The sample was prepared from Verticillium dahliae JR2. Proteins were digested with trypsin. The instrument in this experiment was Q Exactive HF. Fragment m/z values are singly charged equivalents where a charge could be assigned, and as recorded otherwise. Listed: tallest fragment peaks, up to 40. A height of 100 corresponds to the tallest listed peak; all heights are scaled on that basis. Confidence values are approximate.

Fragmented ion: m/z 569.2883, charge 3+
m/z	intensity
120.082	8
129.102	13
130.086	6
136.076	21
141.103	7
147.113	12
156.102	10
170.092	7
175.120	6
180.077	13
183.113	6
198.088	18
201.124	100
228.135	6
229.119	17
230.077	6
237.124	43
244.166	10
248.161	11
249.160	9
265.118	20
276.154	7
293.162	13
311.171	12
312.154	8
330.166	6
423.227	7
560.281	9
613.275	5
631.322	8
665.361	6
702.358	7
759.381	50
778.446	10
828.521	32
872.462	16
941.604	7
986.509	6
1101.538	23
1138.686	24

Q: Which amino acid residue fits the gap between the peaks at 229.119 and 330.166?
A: A difference of 101.047 is observed; it matches threonine (T), residue mass 101.048.

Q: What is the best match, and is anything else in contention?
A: DITYLNNLGAAHFEK
Est. probability: 99%
Not ruled out: none found

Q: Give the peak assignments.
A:
imm(F)	120.082
y1-H2O	129.102
y1-NH3	130.086
imm(Y)	136.076
y1	147.113
a2	201.124
internal LN	228.135
b2	229.119
internal TY-CO	237.124
internal TY	265.118
y2	276.154
b3-H2O	312.154
b3	330.166
y3	423.227
y4	560.281
y5	631.322
y6	702.358
y7	759.381
y8	872.462
y9	986.509

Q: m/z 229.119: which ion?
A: The peak at m/z 229.119 is b2: the first 2 residues (DI), charge 1+.

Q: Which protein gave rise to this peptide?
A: STI1 domain-containing protein (BJF96_g9530, A0A2J8DBF0), residues 290 to 304.